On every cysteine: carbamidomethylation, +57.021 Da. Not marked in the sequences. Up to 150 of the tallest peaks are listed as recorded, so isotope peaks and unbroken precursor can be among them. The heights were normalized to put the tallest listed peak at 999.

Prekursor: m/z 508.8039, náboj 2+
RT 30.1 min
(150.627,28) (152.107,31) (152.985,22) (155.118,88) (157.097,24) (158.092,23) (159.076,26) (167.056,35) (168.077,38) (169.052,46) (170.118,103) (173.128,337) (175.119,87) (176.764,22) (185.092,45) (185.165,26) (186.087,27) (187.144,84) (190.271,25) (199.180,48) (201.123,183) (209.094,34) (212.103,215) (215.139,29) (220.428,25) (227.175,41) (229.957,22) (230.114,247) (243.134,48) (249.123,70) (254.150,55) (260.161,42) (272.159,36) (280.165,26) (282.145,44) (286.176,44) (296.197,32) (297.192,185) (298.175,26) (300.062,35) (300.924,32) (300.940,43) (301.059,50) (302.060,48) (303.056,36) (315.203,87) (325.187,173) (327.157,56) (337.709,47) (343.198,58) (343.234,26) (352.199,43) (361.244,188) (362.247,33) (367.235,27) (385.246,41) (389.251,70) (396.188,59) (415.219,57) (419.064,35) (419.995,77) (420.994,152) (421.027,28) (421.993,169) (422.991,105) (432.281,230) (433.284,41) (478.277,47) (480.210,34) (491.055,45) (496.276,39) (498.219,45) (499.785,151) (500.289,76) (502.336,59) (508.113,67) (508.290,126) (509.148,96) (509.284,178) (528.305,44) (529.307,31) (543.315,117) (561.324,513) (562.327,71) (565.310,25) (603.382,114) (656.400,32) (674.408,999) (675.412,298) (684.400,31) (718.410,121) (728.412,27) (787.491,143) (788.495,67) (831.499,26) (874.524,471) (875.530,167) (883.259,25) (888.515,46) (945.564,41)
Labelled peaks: y2 (361.24); y3 (432.28); y4 (561.32); y5 (674.41); y5++ (337.71); y6 (787.49); y7 (874.52); y8 (945.56); b3 (230.11); b4 (343.20); y2-H2O (343.23); y4-H2O (543.32); y4-H2O++ (272.16); y5-H2O (656.40); y6-H2O++ (385.25); b3-H2O (212.10); b4-H2O (325.19); a4 (315.20); internal AS (159.08); internal SI-CO (173.13); internal IL-CO (199.18); internal SI (201.12); internal LE-CO (215.14); internal IL (227.18); internal LE (243.13); internal AK[+86.0368] (286.18); internal EAK[+86.0368] (415.22); internal LEAK[+86.0368] (528.31); y2 isotope (362.25); y3 isotope (433.28); internal LEAK[+86.0368] isotope (529.31); y4 isotope (562.33); y5 isotope (675.41); y6 isotope (788.50); y7 isotope (875.53)
Proposed sequence: AASILEAK[+86.0368]K
How sure: 80%
Next best: AASILEAKK[+86.0368], 10%

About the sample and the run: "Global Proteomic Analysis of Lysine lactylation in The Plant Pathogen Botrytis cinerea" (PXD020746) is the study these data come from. Sample details: organism: Botrytis cinerea; strain: B05.10; material: mycelium; genotype: wild type; medium: YEPD; extract: anti-lactyllysine enriched tryptic peptides. Cleavage enzyme: trypsin. Fragmentation: HCD; instrument: Q Exactive HF.